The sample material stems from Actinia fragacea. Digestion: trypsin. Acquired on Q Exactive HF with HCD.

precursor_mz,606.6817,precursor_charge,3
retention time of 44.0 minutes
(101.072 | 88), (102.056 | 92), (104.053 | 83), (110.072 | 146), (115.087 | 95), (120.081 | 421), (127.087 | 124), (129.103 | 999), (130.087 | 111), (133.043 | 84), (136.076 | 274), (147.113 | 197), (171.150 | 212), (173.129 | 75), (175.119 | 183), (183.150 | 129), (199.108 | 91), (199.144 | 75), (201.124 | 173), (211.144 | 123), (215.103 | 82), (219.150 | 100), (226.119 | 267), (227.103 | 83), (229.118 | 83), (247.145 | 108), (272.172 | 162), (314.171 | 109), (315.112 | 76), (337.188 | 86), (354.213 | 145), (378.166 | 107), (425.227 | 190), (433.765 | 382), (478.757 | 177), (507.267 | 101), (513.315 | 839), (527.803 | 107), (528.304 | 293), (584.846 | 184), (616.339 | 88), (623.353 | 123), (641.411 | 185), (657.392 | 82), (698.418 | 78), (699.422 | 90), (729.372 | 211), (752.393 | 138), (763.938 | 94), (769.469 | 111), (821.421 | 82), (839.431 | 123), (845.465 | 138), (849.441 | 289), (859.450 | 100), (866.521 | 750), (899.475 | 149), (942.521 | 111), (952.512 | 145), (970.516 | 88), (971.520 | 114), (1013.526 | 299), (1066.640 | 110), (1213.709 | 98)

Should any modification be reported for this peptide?
No.

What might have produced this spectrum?
KYDVVFSLPQKPGLAR (99%)

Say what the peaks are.
Imm-Q 101.072, Imm-F 120.081, Imm-Y 136.076, y1 175.119, int(DVV) 314.171, int(PQK) 354.213, int(YDV) 378.166, y8 2+ 433.765, y5 513.315, y6 641.411, b6 752.393, y14 2+ 763.938, y7 769.469, b7-H2O 821.421, b7 839.431, y15 2+ 845.465, y8 866.521, b8 952.512, y10 1066.640, y11 1213.709

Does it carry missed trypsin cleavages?
Missed cleavage count: 1; located after K1.

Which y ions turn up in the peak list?
y1, y5, y6, y7, y8, y10, y11, y14 and y15.